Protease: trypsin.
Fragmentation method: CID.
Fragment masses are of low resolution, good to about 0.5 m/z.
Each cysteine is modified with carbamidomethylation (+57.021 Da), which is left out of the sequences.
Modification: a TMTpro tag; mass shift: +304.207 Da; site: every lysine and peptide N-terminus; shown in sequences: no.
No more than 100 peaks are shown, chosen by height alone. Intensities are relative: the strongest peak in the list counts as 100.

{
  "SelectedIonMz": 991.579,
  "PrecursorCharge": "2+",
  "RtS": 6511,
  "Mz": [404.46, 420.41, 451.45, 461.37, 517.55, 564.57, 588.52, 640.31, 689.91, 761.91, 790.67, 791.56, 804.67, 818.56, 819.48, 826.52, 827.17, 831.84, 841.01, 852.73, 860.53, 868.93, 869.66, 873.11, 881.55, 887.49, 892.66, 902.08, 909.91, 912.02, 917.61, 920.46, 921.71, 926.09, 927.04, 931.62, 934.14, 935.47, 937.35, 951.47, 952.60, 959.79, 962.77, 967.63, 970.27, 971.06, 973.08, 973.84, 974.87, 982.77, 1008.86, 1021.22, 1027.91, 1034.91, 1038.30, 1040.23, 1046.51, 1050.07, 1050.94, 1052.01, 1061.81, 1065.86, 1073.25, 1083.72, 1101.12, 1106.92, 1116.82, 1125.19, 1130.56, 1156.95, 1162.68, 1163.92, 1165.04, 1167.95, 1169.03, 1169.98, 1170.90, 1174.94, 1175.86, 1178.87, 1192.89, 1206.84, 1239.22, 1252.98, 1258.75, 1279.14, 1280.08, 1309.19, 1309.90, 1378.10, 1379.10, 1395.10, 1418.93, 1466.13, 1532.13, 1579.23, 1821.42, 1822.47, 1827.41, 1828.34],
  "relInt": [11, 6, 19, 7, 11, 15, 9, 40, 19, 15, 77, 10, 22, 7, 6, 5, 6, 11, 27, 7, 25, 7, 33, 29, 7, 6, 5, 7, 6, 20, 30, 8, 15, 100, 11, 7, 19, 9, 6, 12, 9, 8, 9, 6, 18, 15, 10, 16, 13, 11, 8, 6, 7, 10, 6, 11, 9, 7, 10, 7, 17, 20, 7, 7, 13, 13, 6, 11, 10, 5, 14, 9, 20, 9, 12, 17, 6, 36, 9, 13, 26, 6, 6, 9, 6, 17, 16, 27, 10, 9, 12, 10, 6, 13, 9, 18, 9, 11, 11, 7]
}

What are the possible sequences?
VIASELGSMPELK
Confidence in the match: near certain, 99%

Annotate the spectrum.
ion	m/z
y1 +K	451.45
y2 +L	564.57
y4 +PE	790.67
y5 +M	921.71
y6 +S	1008.86
y7 +G	1065.86
y8 +L	1178.87
y10 +SE	1395.10
y11 +A	1466.13
y12 +I	1579.23
b1 +V	404.46
b2 +I	517.55
b3 +A	588.52
b5 +SE	804.67
b6 +L	917.61
b8 +GS	1061.81
b9 +M	1192.89
b11 +PE	1418.93
b12 +L	1532.13
b9-H2O	1174.94
precursor-H2O^2	982.77
y4 isotope	791.56
b9-H2O isotope	1175.86

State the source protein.
Leucine--tRNA ligase, cytoplasmic (LARS1, Q9P2J5), residues 971 to 983.